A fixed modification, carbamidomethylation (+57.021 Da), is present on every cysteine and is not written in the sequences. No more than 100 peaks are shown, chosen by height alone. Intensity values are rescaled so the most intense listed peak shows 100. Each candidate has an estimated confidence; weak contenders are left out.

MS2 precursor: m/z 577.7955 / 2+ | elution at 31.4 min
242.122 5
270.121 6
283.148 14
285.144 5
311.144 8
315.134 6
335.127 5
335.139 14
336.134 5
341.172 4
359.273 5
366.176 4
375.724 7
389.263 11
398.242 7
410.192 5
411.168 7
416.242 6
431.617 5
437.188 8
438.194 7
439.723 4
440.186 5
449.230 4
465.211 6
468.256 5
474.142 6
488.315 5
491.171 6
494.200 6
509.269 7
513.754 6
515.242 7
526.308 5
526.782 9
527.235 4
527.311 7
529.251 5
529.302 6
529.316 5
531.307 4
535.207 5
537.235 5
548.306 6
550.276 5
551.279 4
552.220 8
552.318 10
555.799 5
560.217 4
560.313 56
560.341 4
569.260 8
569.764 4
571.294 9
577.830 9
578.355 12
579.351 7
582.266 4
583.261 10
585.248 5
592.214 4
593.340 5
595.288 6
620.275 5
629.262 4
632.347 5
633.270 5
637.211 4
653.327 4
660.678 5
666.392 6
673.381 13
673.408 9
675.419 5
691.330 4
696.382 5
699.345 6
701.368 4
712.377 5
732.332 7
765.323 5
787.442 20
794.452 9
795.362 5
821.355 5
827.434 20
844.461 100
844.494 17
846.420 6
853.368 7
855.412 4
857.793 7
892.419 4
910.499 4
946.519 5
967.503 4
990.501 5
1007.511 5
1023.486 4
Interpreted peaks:
283.148 a2
311.144 b2
315.134 int GDAA
335.139 int YGN
560.313 y6
595.288 b5
673.381 y7
787.442 y8
821.355 b8-NH3
827.434 y9-NH3
844.461 y9
990.501 y10-NH3
1007.511 y10
Likeliest peptide: FYGNLGDAAVK
P(correct): 99%
Lower-ranked matches: none found
Modified residues: none | Elemental formula: C53H79N13O16 | Error: -0.3 ppm | Bonds covered: 5 of 10 | Order not shown by the fragments: G6-K11

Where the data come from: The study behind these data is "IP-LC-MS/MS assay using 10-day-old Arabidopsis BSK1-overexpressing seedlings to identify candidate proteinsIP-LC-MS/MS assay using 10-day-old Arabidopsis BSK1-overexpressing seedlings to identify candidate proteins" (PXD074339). Sample species: Arabidopsis thaliana. Sample conditions: material: seedlings; time: 10 days; extract: anti-GFP immunoprecipitation. The protease used was trypsin. Instrument and fragmentation method: timsTOF Pro, CID.